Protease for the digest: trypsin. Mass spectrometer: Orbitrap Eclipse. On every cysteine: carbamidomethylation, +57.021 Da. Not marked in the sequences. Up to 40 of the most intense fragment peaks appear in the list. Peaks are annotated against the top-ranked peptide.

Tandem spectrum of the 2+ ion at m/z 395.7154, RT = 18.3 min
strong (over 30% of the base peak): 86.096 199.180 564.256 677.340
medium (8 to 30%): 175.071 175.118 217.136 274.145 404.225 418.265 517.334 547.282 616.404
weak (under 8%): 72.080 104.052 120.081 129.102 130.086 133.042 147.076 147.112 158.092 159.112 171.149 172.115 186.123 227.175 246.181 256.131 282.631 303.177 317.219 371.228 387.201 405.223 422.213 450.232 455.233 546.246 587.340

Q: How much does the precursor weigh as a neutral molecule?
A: Result 789.416 Da; calc: (m/z − 1.00728) × 2.

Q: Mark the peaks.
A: {"y1+": 175.118, "y3+": 303.177, "y4+": 404.225, "y5+": 564.256, "y5++": 282.631, "y6+": 677.340, "b2+": 227.175, "y1-NH3+": 158.092, "y5-H2O+": 546.246, "a2+": 199.180, "imm L/I": 86.096, "imm C(cam)": 133.042}

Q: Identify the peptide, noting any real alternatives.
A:
* LLCTGAR, probability 0.99

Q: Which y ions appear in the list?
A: y1, y3, y4, y5 and y6.

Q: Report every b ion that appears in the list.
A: b2.

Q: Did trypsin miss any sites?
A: Missed cleavages: none.